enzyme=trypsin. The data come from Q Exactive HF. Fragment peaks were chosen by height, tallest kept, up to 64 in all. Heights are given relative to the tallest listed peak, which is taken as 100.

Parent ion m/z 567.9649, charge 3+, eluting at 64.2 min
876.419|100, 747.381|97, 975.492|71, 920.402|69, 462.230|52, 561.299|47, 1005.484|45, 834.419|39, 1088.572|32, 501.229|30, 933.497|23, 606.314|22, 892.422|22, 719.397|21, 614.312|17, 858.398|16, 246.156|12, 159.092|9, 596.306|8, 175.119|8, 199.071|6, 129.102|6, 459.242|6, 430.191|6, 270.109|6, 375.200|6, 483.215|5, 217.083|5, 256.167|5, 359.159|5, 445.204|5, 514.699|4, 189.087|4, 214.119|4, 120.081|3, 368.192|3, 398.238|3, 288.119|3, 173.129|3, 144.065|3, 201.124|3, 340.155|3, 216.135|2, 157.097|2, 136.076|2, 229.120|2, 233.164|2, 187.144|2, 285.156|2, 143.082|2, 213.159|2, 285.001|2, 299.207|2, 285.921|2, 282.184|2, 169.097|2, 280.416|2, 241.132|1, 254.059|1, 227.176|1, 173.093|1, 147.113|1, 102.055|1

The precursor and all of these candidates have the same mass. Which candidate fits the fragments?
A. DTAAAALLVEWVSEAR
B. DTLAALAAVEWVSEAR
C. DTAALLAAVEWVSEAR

A fits best. Ion types: b and y; matched: 15 for A, 9 for B and 11 for C.

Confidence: 99%
Fragment ions:
imm E	102.055
int AA	143.082
imm W	159.092
int TA	173.093
y1	175.119
a2	189.087
b2-H2O	199.071
int VE-CO	201.124
int LV	213.159
int AAA	214.119
b2	217.083
int LL	227.176
int VE	229.120
y2	246.156
int AAL	256.167
b3-H2O	270.109
int AAAA	285.156
b3	288.119
b4	359.159
y3	375.200
b5	430.191
y4-NH3	445.204
y4	462.230
b6-H2O	483.215
b6	501.229
y5	561.299
b7-H2O	596.306
b7	614.312
y6	747.381
y7-H2O	858.398
y7	876.419
y8	975.492
y9	1088.572